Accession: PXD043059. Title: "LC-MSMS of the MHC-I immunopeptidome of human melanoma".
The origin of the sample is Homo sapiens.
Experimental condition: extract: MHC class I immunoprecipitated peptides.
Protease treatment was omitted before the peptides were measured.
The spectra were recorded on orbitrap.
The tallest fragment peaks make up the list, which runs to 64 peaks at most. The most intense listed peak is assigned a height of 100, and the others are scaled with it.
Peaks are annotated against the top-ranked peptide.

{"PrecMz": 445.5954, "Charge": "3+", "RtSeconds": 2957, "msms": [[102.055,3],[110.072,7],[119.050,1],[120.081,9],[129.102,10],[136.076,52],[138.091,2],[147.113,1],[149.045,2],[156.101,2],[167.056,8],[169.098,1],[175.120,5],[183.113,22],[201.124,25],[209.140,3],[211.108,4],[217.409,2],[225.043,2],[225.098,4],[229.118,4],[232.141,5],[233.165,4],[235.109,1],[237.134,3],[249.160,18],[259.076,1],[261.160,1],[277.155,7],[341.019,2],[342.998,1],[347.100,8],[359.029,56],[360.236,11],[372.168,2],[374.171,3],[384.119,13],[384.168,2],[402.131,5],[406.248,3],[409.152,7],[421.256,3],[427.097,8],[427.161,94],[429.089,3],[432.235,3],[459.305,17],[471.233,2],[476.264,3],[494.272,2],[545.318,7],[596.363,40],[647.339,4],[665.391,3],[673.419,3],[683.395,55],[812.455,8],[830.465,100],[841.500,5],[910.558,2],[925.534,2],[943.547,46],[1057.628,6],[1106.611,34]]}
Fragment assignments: 110.072 [imm. H], 175.120 [y1], 209.140 [a2], 237.134 [b2], 421.256 [y7^2], 432.235 [y3], 476.264 [b5-18], 494.272 [b5], 545.318 [y4], 673.419 [y5], 841.500 [y7]
Best candidate: HVASVPAKLWAR (confidence 90%)
Modified residues: none
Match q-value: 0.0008
Taxon: Homo sapiens
Order taken from the database: H1-V2, A3-V5, P6-A7, W10-A11
Looks chimeric with: EVYLFSHVKGR (3+), giving 229.118 [b2], 232.141 [y2], 360.236 [y3], 459.305 [y4], 596.363 [y5], 683.395 [y6], 830.465 [y7], 943.547 [y8], 1106.611 [y9]